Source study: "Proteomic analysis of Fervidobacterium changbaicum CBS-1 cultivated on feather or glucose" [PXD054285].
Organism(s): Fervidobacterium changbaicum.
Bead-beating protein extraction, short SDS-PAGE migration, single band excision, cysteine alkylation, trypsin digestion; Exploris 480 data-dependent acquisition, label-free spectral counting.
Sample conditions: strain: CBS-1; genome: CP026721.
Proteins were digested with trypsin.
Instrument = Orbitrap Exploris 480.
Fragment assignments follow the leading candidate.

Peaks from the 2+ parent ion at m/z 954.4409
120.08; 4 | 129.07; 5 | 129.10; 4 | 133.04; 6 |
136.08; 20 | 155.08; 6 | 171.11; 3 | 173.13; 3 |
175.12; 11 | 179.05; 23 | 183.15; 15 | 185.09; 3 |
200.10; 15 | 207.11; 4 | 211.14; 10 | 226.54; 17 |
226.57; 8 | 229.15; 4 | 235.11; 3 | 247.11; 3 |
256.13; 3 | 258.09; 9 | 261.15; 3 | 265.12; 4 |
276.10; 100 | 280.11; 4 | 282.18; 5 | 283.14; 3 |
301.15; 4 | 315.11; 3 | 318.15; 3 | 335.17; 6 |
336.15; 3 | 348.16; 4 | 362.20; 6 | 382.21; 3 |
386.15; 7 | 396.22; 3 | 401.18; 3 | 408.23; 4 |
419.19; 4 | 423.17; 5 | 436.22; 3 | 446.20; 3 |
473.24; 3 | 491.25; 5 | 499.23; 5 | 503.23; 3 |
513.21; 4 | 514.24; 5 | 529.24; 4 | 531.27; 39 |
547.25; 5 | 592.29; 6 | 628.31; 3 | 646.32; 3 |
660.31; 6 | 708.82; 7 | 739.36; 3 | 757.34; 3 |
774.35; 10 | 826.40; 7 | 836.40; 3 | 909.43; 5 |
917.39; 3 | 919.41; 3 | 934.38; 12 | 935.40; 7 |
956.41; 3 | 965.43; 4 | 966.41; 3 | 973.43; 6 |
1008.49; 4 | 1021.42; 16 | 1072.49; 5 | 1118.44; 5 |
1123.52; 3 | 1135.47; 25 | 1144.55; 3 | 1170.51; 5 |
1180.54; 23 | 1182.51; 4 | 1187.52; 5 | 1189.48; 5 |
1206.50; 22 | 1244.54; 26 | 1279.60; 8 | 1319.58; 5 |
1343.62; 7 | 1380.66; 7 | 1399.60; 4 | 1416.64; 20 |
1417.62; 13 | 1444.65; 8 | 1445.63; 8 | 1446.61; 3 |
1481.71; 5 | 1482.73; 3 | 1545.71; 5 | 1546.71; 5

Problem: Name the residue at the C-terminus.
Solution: K, lysine.

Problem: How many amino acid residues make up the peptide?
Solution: Residues: 18.

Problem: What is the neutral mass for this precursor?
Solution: With 1.00728 as the proton mass, (m/z − 1.00728) × 2 = 1906.867 Da.

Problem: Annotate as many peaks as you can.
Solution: {"immonium F": 120.08, "b2": 129.07, "y1-H2O": 129.10, "immonium Y": 136.08, "b3": 200.10, "y2": 261.15, "AYT-H2O internal": 318.15, "AYT internal": 336.15, "y3": 362.20, "b5-H2O": 446.20, "y4-H2O": 473.24, "y4": 491.25, "b6-H2O": 547.25, "y5": 592.29, "b7-H2O": 646.32, "y6": 739.36, "y7": 826.40, "y8-CH4SO": 909.43, "y8-NH3": 956.41, "y8": 973.43, "y9-CH4SO": 1008.49, "y9": 1072.49, "y10-CH4SO": 1123.52, "y10-NH3": 1170.51, "y11-CH4SO": 1180.54, "y10": 1187.52, "y11": 1244.54, "y12": 1343.62, "y13-CH4SO": 1380.66, "b14-H2O": 1399.60, "b14": 1417.62, "y13": 1444.65, "y14-CH4SO": 1481.71, "y14": 1545.71, "y14 isotope": 1546.71}

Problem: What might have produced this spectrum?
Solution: {"GAAYTTVGDVM(ox)SFTETNK": 0.99}